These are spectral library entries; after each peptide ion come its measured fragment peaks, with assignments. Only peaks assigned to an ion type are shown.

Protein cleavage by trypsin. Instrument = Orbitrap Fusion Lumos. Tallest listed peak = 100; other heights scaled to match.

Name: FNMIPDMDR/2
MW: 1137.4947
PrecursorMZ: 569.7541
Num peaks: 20
120.081 20 Imm-F
175.119 15 y1
213.087 3 int(PD)
234.124 3 a2
245.092 8 b2-NH3
246.092 1 int(NM)
262.119 61 b2
344.128 1 int(PDM)
365.164 2 a3
376.134 5 b3-NH3
393.160 15 b3
404.159 2 y3-NH3
421.186 23 y3
459.155 3 int(PDMD)
536.214 4 y4
616.240 8 y5-NH3
633.266 100 y5
746.354 21 y6
877.388 28 y7
991.436 5 y8
Estimated confidence: almost certain, 99%

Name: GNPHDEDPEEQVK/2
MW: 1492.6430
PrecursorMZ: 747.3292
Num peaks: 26
129.102 22 y1-H2O
130.086 8 y1-NH3
147.112 25 y1
172.072 9 b2
199.108 5 int(PE-CO)
207.124 13 int(PH-CO)
227.103 14 int(PE)
235.119 30 int(PH)
246.181 12 y2
350.143 8 int(PHD)
356.146 12 int(PEE)
374.242 12 y3
382.133 5 int(HDE)
406.183 10 b4
431.668 6 b8^2
484.201 25 int(PEEQ)
497.162 16 int(HDED)
503.280 10 y4
594.214 37 int(PHDED)
661.795 14 y11^2
729.381 100 y6
765.276 37 b7
991.373 16 b9
1088.465 35 y9
1120.415 13 b10
1225.531 50 y10
Estimated confidence: almost certain, 99%

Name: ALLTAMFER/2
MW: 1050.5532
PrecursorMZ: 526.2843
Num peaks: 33
120.081 2 Imm-F
157.134 38 a2
158.092 1 y1-NH3
173.092 1 int(TA)
175.119 10 y1
185.129 30 b2
187.144 5 int(LT-CO)
197.129 3 int(LT-H2O)
199.181 2 int(LL-CO)
215.139 5 int(LT)
227.176 1 int(LL)
268.166 3 int(LTA-H2O)
277.119 2 int(FE)
286.177 2 int(LTA)
287.136 2 y2-NH3
298.213 4 b3
304.132 2 int(TAM)
304.163 2 y2
381.250 2 b4-H2O
399.261 2 b4
434.205 6 y3-NH3
451.229 9 y3
565.245 2 y4-NH3
582.271 23 y4
636.285 1 y5-NH3
653.307 49 y5
736.344 2 y6-H2O
737.334 2 y6-NH3
754.356 100 y6
849.431 13 y7-H2O
867.440 82 y7
962.513 3 y8-H2O
980.520 2 y8
Estimated confidence: almost certain, 99%